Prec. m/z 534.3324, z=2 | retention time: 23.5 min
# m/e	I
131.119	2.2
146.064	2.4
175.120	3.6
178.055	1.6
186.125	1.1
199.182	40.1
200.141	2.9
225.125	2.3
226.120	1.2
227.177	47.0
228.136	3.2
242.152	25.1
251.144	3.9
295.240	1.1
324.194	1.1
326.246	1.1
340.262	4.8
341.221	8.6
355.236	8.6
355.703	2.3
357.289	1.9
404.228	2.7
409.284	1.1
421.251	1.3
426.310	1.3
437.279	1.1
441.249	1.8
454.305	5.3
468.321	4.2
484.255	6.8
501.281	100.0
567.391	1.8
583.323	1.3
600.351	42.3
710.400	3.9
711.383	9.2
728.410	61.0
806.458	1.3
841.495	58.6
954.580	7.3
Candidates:
- ILIQVPGATR: 99%
Precursor error: +0.3 ppm
Share of listed intensity explained: 96%
Cleavages seen: 7 of 9
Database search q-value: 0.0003
Peak assignments:
m/z 175.120: y1
m/z 199.182: a2
m/z 200.141: int QV-CO
m/z 226.120: int PGA
m/z 227.177: b2
m/z 228.136: int QV
m/z 242.152: int IQ
m/z 251.144: y5^2
m/z 340.262: b3
m/z 341.221: int IQV
m/z 355.236: int LIQ
m/z 355.703: y7-H2O^2
m/z 404.228: y4
m/z 421.251: y8^2
m/z 454.305: int LIQV
m/z 468.321: b4
m/z 484.255: y5-NH3
m/z 501.281: y5
m/z 567.391: b5
m/z 583.323: y6-NH3
m/z 600.351: y6
m/z 710.400: y7-H2O
m/z 711.383: y7-NH3
m/z 728.410: y7
m/z 841.495: y8
m/z 954.580: y9

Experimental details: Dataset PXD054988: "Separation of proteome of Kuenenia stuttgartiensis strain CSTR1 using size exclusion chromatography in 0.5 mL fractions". Taxon: Candidatus Kuenenia stuttgartensis. Conditions of this sample: run type: fraction series; strain: CSTR1; material: cell extract; extract: size exclusion fraction F3 (0.5 mL); fraction: F3. Protein digestion was performed with trypsin. How were the spectra acquired? On Orbitrap Fusion, using HCD.